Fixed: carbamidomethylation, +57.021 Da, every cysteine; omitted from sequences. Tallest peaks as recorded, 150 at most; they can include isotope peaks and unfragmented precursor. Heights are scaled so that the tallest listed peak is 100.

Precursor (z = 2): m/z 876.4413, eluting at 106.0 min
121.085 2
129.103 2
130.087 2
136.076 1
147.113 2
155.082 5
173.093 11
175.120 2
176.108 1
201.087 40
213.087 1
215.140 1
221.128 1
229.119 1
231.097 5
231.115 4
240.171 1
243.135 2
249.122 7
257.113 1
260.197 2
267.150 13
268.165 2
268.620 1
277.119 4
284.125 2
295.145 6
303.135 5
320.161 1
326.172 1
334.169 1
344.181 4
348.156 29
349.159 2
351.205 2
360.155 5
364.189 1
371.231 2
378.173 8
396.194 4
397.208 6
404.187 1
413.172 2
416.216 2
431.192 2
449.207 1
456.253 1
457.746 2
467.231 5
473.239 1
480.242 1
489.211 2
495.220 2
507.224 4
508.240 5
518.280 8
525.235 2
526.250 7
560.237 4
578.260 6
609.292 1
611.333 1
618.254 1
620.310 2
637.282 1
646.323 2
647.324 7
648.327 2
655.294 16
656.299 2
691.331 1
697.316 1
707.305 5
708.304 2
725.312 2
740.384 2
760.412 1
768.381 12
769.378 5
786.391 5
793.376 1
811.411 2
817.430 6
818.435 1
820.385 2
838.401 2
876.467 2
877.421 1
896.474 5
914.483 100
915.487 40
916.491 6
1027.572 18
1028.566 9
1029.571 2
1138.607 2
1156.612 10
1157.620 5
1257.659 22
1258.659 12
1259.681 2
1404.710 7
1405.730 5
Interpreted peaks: y1 at 147.113, y2 at 260.197, y4 at 518.280, y5 at 647.324, y6 at 760.412, y7 at 817.430, y8 at 914.483, y8++ at 457.746, y9 at 1027.572, y10 at 1156.612, y11 at 1257.659, b2 at 201.087, b3 at 348.156, b4 at 495.220, b6 at 725.312, b7 at 838.401, y1-H2O at 129.103, y1-NH3 at 130.087, y3-H2O at 371.231, y8-H2O at 896.474, y10-H2O at 1138.607, b5-H2O at 578.260, b6-H2O at 707.305, b7-H2O at 820.385, a2 at 173.093, a3 at 320.161, a4 at 467.231, a6 at 697.316, internal PG at 155.082, internal TE-H2O at 213.087, internal EL-CO at 215.140, internal FT-CO at 221.128, internal TE at 231.097, internal FT-H2O at 231.115, internal EL at 243.135, internal FT at 249.122, internal FF-CO at 267.150, internal LPG at 268.165, internal EF at 277.119, internal FF at 295.145, internal TEL-H2O at 326.172, internal TEL at 344.181, internal FFT at 396.194, internal ELPG at 397.208, internal EFFT at 525.235, internal PGIEE at 526.250, internal PGIEEE at 655.294, b3 isotope at 349.159, y5 isotope at 648.327, internal PGIEEE isotope at 656.299, b6-H2O isotope at 708.304, y7 isotope at 818.435, y8 isotope at 915.487, y8 2nd isotope at 916.491, y9 isotope at 1028.566, y9 2nd isotope at 1029.571, y10 isotope at 1157.620, y11 isotope at 1258.659
Sequence: AEFFTELPGIEEEIK [99%]
Modified residues: none; Elemental formula: C81H122N16O27; Theoretical neutral mass: 1750.8665 Da; Precursor error: +0.9 ppm; Explained intensity: 80%; Observed mass: 1750.868 Da; Order not shown by the fragments: A1-E2

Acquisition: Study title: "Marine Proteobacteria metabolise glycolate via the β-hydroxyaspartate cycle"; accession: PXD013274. Sample: Paracoccus denitrificans PD1222. Proteolysis: trypsin. The spectra were recorded on Q Exactive.